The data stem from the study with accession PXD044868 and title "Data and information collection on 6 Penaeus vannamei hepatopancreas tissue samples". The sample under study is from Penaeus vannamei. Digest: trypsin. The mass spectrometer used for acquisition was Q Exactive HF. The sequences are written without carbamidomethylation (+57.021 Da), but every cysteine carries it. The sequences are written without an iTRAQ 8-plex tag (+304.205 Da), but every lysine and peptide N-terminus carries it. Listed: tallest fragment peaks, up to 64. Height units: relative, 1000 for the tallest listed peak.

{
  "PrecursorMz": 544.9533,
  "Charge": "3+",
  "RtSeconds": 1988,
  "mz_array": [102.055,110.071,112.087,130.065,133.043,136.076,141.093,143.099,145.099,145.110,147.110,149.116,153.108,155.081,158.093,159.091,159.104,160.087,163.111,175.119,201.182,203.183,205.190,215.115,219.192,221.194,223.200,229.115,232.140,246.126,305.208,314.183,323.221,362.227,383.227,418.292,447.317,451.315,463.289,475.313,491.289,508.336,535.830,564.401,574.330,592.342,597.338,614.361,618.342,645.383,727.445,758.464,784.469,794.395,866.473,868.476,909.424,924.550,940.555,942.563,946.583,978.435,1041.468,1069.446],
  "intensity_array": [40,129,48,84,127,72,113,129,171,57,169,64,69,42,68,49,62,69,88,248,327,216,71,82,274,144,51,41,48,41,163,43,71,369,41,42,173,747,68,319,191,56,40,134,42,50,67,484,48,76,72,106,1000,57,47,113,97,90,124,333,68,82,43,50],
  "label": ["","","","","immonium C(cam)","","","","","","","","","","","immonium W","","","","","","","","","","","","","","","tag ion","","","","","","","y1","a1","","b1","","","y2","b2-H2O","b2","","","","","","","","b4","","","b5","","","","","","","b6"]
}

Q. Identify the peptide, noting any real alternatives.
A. WTSDDCIK
Probability correct: 99%

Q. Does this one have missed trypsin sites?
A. The peptide contains none.

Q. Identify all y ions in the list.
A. y1 and y2.

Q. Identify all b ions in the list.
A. b1, b2, b4, b5 and b6.

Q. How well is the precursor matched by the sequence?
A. The m/z should be 544.9552 in theory, so the error is -3.5 ppm.